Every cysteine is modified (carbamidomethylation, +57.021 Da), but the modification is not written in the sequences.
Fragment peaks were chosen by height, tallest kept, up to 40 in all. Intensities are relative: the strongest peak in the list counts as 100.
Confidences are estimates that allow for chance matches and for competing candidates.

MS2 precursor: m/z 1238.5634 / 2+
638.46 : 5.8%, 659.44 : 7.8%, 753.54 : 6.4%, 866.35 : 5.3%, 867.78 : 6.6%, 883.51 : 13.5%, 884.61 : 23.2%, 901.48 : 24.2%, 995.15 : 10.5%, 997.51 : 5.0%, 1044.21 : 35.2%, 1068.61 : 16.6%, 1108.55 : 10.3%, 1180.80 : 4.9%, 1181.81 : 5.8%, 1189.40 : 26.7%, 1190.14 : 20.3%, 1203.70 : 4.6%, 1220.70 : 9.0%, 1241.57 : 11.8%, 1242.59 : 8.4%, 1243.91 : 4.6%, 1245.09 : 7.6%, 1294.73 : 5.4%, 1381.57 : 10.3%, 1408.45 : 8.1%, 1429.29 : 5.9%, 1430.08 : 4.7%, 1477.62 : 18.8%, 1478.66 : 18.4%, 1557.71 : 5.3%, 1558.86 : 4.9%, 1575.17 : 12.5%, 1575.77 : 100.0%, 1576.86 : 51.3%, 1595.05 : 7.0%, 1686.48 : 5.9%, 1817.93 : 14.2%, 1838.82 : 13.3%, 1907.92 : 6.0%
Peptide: FNQPGDLEPPSLIADEDS[+79.9663]PVQK (very high)
PTMs: phosphorylation on S18 | Chemical formula: C105H163N26O41P | Calculated mass: 2475.1207 Da | Error: -3.4 ppm | Share of listed intensity explained: 72% | Organism: Arabidopsis thaliana | Precursor neutral mass: 2475.112 Da
Fragment assignments: 638.46 is y5+ | 753.54 is y6+ | 997.51 is y8+ | 1068.61 is y9+ | 1294.73 is y11+ | 1381.57 is y12+ | 1575.77 is y14+ | 1817.93 is y16+ | 1044.21 is y19++ | 659.44 is b6+ | 901.48 is b8+ | 1595.05 is b15+ | 1838.82 is b17+ | 1477.62 is y14-H3PO4+ | 1557.71 is y14-H2O+ | 995.15 is y19-H3PO4++ | 883.51 is b8-H2O+ | 884.61 is b8-NH3+ | 1907.92 is b18-H3PO4+ | 1189.40 is precursor-H3PO4++ | 1576.86 is y14+ isotope

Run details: The sample analysed here came from Arabidopsis thaliana. Experimental condition: strain: Columbia-0; genotype: wild type; time: 10 d growth, 5 min treatment; medium: modified Murashige and Skoog liquid medium with 1% sucrose; extract: soluble fraction, phosphopeptides enriched by TiO2; fraction: SCX fraction 4. Mass spectrometer: LTQ Orbitrap. Low-resolution MS/MS; allow 0.5 m/z on fragment masses.